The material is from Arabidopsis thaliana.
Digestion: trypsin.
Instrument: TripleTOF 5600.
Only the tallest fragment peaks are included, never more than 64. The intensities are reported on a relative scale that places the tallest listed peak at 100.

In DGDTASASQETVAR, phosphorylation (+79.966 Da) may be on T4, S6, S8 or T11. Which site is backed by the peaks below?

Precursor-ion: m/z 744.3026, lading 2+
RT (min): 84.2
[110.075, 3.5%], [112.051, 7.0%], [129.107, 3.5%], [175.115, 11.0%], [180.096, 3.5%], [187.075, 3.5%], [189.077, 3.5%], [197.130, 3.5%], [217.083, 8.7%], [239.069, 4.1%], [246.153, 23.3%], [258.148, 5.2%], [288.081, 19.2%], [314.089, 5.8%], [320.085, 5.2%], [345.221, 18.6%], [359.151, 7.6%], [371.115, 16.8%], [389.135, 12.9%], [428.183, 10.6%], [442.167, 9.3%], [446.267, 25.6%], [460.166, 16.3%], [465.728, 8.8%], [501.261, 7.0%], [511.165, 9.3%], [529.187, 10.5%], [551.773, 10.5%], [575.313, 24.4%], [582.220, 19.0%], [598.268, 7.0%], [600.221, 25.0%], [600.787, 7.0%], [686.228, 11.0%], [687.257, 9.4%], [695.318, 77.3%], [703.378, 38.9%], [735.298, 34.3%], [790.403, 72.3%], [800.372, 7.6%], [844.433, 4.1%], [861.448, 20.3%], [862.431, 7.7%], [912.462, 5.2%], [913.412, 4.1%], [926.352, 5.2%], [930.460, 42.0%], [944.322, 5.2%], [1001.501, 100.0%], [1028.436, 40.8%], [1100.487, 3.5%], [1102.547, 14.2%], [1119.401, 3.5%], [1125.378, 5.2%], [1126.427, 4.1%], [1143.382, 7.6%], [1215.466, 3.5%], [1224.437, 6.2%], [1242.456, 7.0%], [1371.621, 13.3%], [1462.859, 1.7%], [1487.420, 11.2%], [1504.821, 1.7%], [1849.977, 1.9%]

The position is S6, as in DGDTAS(ph)ASQETVAR. S6 accounts for b4 at 389.135, b5 at 460.166 and y9 at 1028.436, which T4 cannot do. The ion evidence from y7 at 790.403 and y8 at 861.448 matches a modified S6 and not a modification on S8. y4 at 446.267, y6 at 703.378 and y7 at 790.403 can be explained by S6 but not by T11.

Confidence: 99%
Peak annotations:
246.153 → y2
345.221 → y3
446.267 → y4
575.313 → y5
703.378 → y6
790.403 → y7
861.448 → y8
1028.436 → y9
288.081 → b3
389.135 → b4
460.166 → b5
1143.382 → b11
1242.456 → b12
930.460 → y9-H3PO4
465.728 → y9-H3PO4^2+
1001.501 → y10-H3PO4
501.261 → y10-H3PO4^2+
1102.547 → y11-H3PO4
551.773 → y11-H3PO4^2+
371.115 → b4-H2O
529.187 → b6-H3PO4
600.221 → b7-H3PO4
687.257 → b8-H3PO4
1125.378 → b11-H2O
1224.437 → b12-H2O
695.318 → p-H3PO4^2+
735.298 → p-H2O^2+
217.083 → internal-DT